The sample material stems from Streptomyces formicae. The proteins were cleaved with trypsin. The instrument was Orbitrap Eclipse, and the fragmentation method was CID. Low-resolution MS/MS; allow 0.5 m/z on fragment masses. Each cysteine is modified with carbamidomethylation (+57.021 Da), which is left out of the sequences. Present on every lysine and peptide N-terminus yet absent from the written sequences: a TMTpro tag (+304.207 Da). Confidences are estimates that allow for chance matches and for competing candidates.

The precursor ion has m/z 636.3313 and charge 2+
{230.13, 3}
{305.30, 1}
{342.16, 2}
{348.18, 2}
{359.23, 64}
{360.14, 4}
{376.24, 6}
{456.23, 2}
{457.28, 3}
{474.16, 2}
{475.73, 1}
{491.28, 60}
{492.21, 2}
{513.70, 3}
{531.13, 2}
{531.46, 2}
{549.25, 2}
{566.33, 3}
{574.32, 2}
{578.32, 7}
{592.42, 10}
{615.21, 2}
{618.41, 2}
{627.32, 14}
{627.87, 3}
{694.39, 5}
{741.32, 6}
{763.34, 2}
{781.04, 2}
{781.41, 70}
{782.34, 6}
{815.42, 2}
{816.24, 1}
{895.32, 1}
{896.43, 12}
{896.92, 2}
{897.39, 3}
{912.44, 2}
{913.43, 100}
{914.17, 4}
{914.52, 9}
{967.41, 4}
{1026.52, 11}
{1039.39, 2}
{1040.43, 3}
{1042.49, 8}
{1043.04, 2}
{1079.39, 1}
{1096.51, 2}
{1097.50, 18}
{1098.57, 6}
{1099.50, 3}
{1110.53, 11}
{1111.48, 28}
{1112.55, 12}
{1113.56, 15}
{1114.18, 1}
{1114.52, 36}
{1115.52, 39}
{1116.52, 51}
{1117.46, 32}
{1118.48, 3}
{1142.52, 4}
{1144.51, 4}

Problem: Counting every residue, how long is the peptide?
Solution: 9 residues long.

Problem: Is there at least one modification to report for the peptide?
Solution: No, none to report.

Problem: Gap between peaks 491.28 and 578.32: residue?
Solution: The difference is 87.04, which corresponds to serine (S), residue mass 87.03.

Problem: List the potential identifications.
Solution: ADSYGDIAR - high, 99%

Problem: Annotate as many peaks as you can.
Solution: {"342.16": "y(3)-17", "359.23": "y(3)", "360.14": "y(3)+i", "376.24": "b(1)", "456.23": "y(4)-18", "457.28": "y(4)-17", "491.28": "b(2)", "492.21": "b(2)+i", "578.32": "b(3)", "627.32": "prec-18(2+)", "694.39": "y(6)", "741.32": "b(4)", "763.34": "y(7)-18", "781.41": "y(7)", "782.34": "y(7)+i", "896.43": "y(8)", "913.43": "b(6)", "1026.52": "b(7)", "1097.50": "b(8)", "1098.57": "b(8)+i"}